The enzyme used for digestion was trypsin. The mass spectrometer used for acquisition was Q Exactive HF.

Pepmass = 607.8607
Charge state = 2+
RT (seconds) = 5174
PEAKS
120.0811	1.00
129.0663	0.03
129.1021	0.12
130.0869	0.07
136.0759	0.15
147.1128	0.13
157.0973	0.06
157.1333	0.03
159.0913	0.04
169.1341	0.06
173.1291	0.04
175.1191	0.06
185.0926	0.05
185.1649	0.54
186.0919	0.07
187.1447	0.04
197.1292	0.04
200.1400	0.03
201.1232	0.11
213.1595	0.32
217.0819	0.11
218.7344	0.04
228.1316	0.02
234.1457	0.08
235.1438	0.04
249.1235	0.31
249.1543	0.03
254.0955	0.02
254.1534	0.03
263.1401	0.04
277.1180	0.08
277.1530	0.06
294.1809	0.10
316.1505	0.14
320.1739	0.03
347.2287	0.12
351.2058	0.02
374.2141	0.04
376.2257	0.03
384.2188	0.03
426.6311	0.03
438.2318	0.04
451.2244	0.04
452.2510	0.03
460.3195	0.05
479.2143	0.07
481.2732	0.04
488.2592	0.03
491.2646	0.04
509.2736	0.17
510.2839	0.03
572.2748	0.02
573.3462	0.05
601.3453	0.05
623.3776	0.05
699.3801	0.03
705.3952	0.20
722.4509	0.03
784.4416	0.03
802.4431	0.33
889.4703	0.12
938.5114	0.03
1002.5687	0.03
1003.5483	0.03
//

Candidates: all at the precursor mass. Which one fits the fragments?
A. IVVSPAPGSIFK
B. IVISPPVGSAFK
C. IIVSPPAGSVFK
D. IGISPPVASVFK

The answer is B. Matched b and y ions stand at 5 for A, 9 for B, 5 for C and 2 for D.

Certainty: 0.99
Peak annotations: 120.0811 [Imm-F], 129.1021 [y1-H2O], 130.0869 [y1-NH3], 147.1128 [y1], 157.0973 [internal-VG], 169.1341 [internal-PV-CO], 173.1291 [internal-IS-CO], 185.0926 [internal-SP], 185.1649 [a2], 197.1292 [internal-PV], 201.1232 [internal-IS], 213.1595 [b2], 277.1530 [y2-NH3], 294.1809 [y2], 438.2318 [internal-PPVGS], 452.2510 [y4], 491.2646 [y5-H2O], 509.2736 [y5], 705.3952 [y7], 784.4416 [y8-H2O], 802.4431 [y8], 889.4703 [y9], 1002.5687 [y10]